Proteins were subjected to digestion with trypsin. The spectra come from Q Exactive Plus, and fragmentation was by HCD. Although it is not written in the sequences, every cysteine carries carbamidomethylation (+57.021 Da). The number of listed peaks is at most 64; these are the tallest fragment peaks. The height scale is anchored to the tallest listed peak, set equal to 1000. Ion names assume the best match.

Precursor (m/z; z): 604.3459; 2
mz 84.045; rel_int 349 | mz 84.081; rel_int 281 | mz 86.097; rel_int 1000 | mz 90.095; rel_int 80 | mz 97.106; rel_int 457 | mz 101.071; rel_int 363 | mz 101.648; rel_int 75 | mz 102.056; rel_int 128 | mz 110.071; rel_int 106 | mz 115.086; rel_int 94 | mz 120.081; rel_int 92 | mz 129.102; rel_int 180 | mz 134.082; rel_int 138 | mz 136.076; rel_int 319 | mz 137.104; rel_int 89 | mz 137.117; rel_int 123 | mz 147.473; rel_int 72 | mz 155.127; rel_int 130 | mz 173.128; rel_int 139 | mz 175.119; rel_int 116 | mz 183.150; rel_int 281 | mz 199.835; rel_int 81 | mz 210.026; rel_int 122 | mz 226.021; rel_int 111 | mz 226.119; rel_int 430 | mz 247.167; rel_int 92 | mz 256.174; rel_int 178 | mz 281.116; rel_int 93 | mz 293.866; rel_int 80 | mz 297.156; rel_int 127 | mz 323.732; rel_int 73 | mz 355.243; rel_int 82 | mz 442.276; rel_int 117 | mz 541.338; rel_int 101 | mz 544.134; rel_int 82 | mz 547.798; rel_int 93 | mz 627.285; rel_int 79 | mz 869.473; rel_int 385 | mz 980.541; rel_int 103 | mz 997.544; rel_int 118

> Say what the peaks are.
155.13  y1 +K[Label:13C(6)15N(2)]
256.17  y2 +T
355.24  y3 +V
442.28  y4 +S
541.34  y5 +V
869.47  y8 +AQE
997.54  y9 +Q
547.80  y10(2+) +P
137.12  y1-H2O
183.15  a2
297.16  int(PQA)
84.05  E-H2O immonium
86.10  L/I immonium
101.07  Q immonium
102.06  E immonium

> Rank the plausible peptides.
LPQAQEVSVTK[Label:13C(6)15N(2)]
Confidence: almost certain, 99%
Alternatives: none close

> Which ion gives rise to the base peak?
The peak at m/z 86.097 comes from L/I immonium, that is, the immonium ion of leucine or isoleucine.

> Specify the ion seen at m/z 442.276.
m/z 442.276 corresponds to y4, i.e. the last 4 residues (SVTK), charge 1+.